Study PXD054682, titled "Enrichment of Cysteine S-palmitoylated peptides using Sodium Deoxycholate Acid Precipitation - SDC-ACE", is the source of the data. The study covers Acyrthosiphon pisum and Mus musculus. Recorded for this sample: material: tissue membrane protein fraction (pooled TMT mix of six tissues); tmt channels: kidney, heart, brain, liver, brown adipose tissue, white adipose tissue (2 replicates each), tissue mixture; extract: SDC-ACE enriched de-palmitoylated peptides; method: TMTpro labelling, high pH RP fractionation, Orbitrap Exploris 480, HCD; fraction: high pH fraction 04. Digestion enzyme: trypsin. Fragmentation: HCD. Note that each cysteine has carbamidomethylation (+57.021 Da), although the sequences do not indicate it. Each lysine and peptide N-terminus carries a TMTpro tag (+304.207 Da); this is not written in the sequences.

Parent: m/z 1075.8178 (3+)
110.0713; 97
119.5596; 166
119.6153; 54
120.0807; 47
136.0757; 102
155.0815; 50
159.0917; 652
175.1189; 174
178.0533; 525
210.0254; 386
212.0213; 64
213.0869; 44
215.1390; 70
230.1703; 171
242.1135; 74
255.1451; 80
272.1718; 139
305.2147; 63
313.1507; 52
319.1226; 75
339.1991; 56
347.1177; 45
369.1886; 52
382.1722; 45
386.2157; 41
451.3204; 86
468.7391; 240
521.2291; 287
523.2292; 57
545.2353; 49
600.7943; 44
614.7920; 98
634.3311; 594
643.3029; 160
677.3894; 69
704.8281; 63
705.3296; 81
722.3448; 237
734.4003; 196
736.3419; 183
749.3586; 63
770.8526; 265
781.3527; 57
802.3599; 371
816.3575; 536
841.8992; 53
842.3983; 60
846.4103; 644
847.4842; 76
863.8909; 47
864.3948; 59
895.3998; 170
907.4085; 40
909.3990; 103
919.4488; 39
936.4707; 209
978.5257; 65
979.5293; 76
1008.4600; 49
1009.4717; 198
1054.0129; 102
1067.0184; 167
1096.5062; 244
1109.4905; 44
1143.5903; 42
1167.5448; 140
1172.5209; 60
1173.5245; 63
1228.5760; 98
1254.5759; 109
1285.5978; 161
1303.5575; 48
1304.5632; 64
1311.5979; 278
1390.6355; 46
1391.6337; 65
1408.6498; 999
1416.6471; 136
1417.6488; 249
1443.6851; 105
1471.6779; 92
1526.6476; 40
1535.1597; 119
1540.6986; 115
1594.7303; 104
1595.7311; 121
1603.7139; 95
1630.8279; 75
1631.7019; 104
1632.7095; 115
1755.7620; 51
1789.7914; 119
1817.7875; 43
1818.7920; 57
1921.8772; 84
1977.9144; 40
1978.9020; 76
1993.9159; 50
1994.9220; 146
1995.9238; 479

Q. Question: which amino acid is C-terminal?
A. Arginine, symbol R.

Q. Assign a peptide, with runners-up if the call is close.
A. TRDGSDYEGWCWPGSASYPDFTNPR - 99%

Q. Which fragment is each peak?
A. 120.0807 is immonium F | 136.0757 is immonium Y | 155.0815 is internal PG | 159.0917 is immonium W | 175.1189 is y1 | 213.0869 is internal PD | 242.1135 is internal PGS | 255.1451 is y2-NH3 | 272.1718 is y2 | 305.2147 is whole tag | 313.1507 is internal TNP | 319.1226 is internal WC-CO | 339.1991 is b3^2 | 347.1177 is internal WC | 369.1886 is y3-NH3 | 386.2157 is y3 | 468.7391 is b6^2 | 614.7920 is b8^2 | 634.3311 is y5 | 643.3029 is b9^2 | 677.3894 is b3 | 704.8281 is y13^2 | 705.3296 is y13^2+i | 736.3419 is b10^2 | 749.3586 is y6 | 816.3575 is b11^2 | 846.4103 is y7 | 909.3990 is b12^2 | 919.4488 is b6-NH3 | 936.4707 is b6 | 1009.4717 is y8 | 1096.5062 is y9 | 1167.5448 is y10 | 1228.5760 is b8 | 1254.5759 is y11 | 1285.5978 is b9 | 1311.5979 is y12 | 1390.6355 is y13-H2O | 1391.6337 is y13-NH3 | 1408.6498 is y13 | 1443.6851 is a10 | 1471.6779 is b10 | 1594.7303 is y14 | 1595.7311 is y14+i | 1603.7139 is a11 | 1631.7019 is b11 | 1632.7095 is b11+i | 1789.7914 is a12 | 1817.7875 is b12 | 1818.7920 is b12+i